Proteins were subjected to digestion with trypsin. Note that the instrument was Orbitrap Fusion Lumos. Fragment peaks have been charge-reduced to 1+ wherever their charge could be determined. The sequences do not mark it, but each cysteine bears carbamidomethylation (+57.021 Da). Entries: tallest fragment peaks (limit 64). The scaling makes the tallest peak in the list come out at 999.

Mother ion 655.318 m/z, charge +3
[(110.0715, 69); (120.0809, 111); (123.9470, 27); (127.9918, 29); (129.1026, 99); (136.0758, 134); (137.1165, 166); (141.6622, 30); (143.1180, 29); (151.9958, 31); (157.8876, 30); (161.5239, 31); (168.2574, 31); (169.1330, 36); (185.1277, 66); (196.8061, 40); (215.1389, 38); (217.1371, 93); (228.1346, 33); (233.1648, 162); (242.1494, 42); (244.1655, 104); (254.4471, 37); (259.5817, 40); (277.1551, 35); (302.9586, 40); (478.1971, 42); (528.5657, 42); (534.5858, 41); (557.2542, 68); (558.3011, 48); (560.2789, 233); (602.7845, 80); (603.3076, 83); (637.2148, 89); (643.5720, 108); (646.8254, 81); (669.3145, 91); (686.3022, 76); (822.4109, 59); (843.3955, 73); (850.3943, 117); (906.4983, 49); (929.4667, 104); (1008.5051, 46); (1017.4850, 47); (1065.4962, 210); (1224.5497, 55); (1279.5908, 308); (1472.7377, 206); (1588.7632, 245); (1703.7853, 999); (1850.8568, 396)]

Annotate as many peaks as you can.
  120.0809 F immonium
  185.1277 y1+
  233.1648 a2+
  242.1494 LQ internal
  557.2542 y4+
  669.3145 y10++
  686.3022 y5+
  822.4109 y6+
  843.3955 y13-H2O++
  1224.5497 y9+
  1588.7632 y12+
  1703.7853 y13+
  1850.8568 y14+

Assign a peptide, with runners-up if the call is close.
- LFDDK(+8)LQNCK(+8)EDEQR(+10) | 0.99

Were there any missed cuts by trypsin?
No site was missed.

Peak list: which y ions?
y1, y4, y5, y6, y9, y10, y12, y13 and y14.